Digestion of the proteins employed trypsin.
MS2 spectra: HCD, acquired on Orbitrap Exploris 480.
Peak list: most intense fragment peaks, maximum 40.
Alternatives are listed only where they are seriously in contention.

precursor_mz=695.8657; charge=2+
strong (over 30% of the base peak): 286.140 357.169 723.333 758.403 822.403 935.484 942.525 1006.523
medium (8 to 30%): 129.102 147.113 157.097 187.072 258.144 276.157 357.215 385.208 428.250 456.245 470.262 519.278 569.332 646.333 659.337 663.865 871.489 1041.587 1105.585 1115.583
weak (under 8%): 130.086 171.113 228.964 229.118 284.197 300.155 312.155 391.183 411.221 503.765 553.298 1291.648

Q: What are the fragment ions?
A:
- 147.113: y1+ +K
- 276.157: y2+ +E
- 391.183: y3+ +D
- 519.278: y4+ +K
- 723.333: y6+ +GM(+15.99)
- 822.403: y7+ +V
- 935.484: y8+ +I
- 1006.523: y9+ +A
- 503.765: y9++
- 1105.585: y10+ +V
- 553.298: y10++
- 1291.648: y12+ +GE
- 646.333: y12++
- 157.097: b2+ +VG
- 286.140: b3+ +E
- 385.208: b4+ +V
- 456.245: b5+ +A
- 569.332: b6+ +I
- 1115.583: b11+
- 130.086: y1-NH3+
- 659.337: y6-CH4SO+
- 758.403: y7-CH4SO+
- 871.489: y8-CH4SO+
- 942.525: y9-CH4SO+
- 1041.587: y10-CH4SO+
- 129.102: a2+
- 258.144: a3+
- 357.215: a4+
- 428.250: a5+
- 663.865: p-CH4SO++
- 171.113: internal VA
- 187.072: internal GE
- 229.118: internal EV
- 284.197: internal VAI
- 300.155: internal EVA

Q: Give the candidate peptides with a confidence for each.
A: VGEVAIVGM(+15.99)KDEK - confident

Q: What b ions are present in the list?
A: b2, b3, b4, b5, b6 and b11.

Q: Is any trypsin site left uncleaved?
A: The number of missed sites is 1: after K10.

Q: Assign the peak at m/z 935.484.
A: The peak at m/z 935.484 is y8+: the last 8 residues (IVGMKDEK), charge 1+.